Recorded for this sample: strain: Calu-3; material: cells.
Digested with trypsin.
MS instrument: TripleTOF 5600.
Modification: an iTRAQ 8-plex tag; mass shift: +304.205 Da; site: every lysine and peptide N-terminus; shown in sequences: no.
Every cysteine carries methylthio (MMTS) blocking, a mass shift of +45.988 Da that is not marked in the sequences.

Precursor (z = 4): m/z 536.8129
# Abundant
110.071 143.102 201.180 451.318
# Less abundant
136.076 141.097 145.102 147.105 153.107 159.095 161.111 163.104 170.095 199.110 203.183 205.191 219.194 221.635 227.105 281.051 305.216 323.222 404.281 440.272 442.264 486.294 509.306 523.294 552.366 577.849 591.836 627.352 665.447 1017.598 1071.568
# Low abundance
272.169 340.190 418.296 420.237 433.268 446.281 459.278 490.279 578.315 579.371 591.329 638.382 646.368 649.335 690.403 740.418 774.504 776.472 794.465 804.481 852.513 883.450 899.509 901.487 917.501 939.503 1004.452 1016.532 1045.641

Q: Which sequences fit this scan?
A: IDRLDGAHAPELTK 0.99

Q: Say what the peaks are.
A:
m/z 110.071: H immonium
m/z 340.190: int. PEL
m/z 418.296: b1
m/z 446.281: y5^2
m/z 451.318: y1
m/z 459.278: b5^2
m/z 523.294: b7^2
m/z 552.366: y2
m/z 591.836: b8^2
m/z 627.352: b9^2
m/z 665.447: y3
m/z 776.472: y4-H2O
m/z 899.509: b5-H2O